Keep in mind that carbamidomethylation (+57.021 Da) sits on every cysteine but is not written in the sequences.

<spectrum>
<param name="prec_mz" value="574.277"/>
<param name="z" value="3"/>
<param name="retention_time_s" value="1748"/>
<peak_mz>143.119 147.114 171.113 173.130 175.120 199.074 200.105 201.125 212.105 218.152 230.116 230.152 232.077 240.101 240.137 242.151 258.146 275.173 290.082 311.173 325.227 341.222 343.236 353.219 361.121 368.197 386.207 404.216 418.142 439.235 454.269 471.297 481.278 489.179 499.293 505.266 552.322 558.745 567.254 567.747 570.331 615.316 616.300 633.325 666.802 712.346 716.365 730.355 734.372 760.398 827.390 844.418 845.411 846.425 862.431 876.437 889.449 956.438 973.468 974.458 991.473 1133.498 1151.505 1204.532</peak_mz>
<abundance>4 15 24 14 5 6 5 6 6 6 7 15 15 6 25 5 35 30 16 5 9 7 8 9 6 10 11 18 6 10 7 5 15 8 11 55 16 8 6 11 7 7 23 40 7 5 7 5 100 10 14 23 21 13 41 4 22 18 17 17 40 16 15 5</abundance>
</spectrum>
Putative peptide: LGSLGAACEQTQTEGAK
Probability: 0.99
Chemical formula: C69H117N21O28S | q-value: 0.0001 | Protein: Complement component C8 alpha chain (C8A, P07357) | Position in protein: 521-537 | Order not shown by the fragments: L1-G2, L4-A6
Annotation:
ion	m/z
y1 +K	147.114
y2 +A	218.152
y3 +G	275.173
y4 +E	404.216
y5 +T	505.266
y6 +Q	633.325
y7 +T	734.372
y8 +Q	862.431
y9 +E	991.473
y10 +C	1151.505
b2 +LG	171.113
b3 +S	258.146
b6 +LGA	499.293
b7 +A	570.331
b8 +C	730.355
y2-17	201.125
y4-18	386.207
y6-18	615.316
y6-17	616.300
y7-18	716.365
y8-18	844.418
y8-17	845.411
y9-18	973.468
y10-18	1133.498
y10-18^2+	567.254
y10-17^2+	567.747
y11-18	1204.532
y13-18^2+	666.802
b3-18	240.137
b4-18	353.219
b6-18	481.278
b7-18	552.322
b8-18	712.346
a2	143.119
a3	230.152
a6	471.297
internal GAA	200.105
internal QT-18	212.105
internal QT	230.116
internal AC	232.077
internal LGA	242.151
internal CE	290.082
internal ACE	361.121
internal CEQ	418.142
internal ACEQ	489.179

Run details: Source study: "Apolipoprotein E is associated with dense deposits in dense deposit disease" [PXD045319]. Taxonomy: Homo sapiens. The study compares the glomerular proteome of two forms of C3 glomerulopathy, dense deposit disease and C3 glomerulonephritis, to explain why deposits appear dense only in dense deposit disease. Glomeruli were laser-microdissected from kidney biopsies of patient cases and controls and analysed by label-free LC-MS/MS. The sample: material: laser-microdissected glomeruli (FFPE kidney biopsy); clinical group: dense deposit disease. Enzymatic digestion was performed using trypsin.